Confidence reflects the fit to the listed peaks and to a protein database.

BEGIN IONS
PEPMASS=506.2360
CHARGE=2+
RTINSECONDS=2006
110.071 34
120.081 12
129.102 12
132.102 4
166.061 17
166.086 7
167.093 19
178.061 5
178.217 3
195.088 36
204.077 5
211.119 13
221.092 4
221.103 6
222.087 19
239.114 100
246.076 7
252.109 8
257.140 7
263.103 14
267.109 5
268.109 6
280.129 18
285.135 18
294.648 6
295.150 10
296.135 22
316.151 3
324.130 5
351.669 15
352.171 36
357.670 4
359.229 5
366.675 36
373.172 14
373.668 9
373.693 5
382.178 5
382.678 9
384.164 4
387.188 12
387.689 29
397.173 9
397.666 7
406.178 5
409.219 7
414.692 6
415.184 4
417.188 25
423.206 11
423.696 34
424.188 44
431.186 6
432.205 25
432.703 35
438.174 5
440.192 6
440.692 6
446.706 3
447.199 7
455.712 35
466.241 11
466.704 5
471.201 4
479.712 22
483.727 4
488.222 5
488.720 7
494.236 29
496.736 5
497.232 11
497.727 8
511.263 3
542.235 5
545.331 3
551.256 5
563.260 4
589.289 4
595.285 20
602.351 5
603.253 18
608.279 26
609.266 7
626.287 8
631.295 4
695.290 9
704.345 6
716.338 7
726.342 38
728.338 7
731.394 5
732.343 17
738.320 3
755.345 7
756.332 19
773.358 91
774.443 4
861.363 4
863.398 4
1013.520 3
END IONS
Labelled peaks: 166.09 is y1, 280.13 is y2, 417.19 is y3, 603.25 is y5, 716.34 is y6, 773.36 is y7, 455.71 is y8^2, 239.11 is b2, 296.14 is b3, 409.22 is b4, 466.24 is b5, 595.29 is b6, 732.34 is b7, 366.68 is b7^2, 423.70 is b8^2, 263.10 is y2-NH3, 755.35 is y7-H2O, 756.33 is y7-NH3, 446.71 is y8-H2O^2, 447.20 is y8-NH3^2, 221.10 is b2-H2O, 357.67 is b7-H2O^2, 414.69 is b8-H2O^2, 415.18 is b8-NH3^2, 211.12 is a2, 704.35 is a7, 497.23 is precursor-H2O^2, 497.73 is precursor-NH3^2, 167.09 is internal-HG-CO, 195.09 is internal-HG, 252.11 is internal-HN, 267.11 is internal-EH, 324.13 is internal-GEH, 438.17 is internal-GEHN, 110.07 is Imm-H, 120.08 is Imm-F
Match: THGIGEHNF - 0.99
Formula: C44H62N14O14
Error: +0.4 ppm
Matched intensity: 51%
Bonds covered: 8 of 8
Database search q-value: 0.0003
Source protein: Factor VII-activating protease (HABP2, Q14520)
Residues: 237-245
Order not shown by the fragments: none

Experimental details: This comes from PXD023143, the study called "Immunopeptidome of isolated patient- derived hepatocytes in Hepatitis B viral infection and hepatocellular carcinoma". Sample from Homo sapiens. Conditions of this sample: extract: HLA-I bound peptides (immunoprecipitation). Undigested sample; no protease applied. Tandem mass spectra were obtained on Orbitrap Fusion Lumos by means of HCD fragmentation.